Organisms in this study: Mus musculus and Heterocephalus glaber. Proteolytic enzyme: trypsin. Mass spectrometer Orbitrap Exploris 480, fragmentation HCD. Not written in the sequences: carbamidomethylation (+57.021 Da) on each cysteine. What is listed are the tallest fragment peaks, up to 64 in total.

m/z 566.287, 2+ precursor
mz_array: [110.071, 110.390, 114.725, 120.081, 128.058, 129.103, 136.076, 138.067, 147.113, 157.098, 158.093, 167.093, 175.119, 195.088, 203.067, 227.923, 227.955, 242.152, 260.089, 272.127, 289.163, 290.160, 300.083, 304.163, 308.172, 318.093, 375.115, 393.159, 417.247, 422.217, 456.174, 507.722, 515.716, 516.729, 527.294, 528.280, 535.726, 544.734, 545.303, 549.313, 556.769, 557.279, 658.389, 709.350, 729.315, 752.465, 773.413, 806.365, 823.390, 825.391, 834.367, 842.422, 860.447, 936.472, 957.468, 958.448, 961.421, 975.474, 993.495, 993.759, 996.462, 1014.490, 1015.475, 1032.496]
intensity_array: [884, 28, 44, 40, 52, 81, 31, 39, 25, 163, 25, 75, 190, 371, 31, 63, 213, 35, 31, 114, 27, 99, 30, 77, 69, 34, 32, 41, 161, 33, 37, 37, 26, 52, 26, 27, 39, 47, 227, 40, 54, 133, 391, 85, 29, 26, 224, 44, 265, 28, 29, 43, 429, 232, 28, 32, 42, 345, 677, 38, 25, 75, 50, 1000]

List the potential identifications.
1. VGDSDLQLER (prob. 0.99)

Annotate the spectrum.
a2 (129.103), b2 (157.098), y1-NH3 (158.093), y1 (175.119), DS internal (203.067), LQ internal (242.152), GDS internal (260.089), b3 (272.127), DSD-H2O internal (300.083), y2 (304.163), DSD internal (318.093), GDSD internal (375.115), y3 (417.247), y7-NH3++ (422.217), b5-H2O (456.174), y4-H2O (527.294), y4-NH3 (528.280), y4 (545.303), prec-H2O++ (557.279), y5 (658.389), y6 (773.413), y7 (860.447), y8-NH3 (958.448), y8 (975.474), y9-H2O (1014.490), y9-NH3 (1015.475), y9 (1032.496)